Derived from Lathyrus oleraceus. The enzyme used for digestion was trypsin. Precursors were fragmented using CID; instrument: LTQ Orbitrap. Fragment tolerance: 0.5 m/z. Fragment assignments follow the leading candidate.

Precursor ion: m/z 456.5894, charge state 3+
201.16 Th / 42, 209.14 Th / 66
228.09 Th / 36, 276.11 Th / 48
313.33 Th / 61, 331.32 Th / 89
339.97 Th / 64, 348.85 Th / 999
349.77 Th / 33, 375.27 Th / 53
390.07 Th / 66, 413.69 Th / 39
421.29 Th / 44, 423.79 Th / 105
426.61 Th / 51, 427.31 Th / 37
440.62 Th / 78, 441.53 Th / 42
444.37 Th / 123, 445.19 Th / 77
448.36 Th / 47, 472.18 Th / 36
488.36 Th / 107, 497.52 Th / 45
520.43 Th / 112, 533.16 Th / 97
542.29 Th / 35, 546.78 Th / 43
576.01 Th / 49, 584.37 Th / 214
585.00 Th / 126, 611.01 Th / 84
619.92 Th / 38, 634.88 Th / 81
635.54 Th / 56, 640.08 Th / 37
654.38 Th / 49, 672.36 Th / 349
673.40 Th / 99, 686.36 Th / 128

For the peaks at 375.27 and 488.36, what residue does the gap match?
The residue mass of leucine or isoleucine (L/I) is 113.08, which matches the gap of 113.09.

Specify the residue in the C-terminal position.
Residue: glutamate (E).

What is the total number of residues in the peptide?
Number of residues: 12.

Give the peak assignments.
* 276.11 = y2 +KE
* 375.27 = y3 +V
* 488.36 = y4 +L
* 348.85 = y6(2+) +AH
* 520.43 = y9(2+) +DID
* 584.37 = y10(2+) +K
* 634.88 = y11(2+) +T
* 423.79 = y11(3+)
* 201.16 = b2 +VT
* 444.37 = b4 +KD
* 672.36 = b6 +ID
* 497.52 = b9(2+) +AHL
* 611.01 = b11(2+) +VK
* 673.40 = b6 13C

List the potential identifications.
* VTKDIDAHLVKE, confident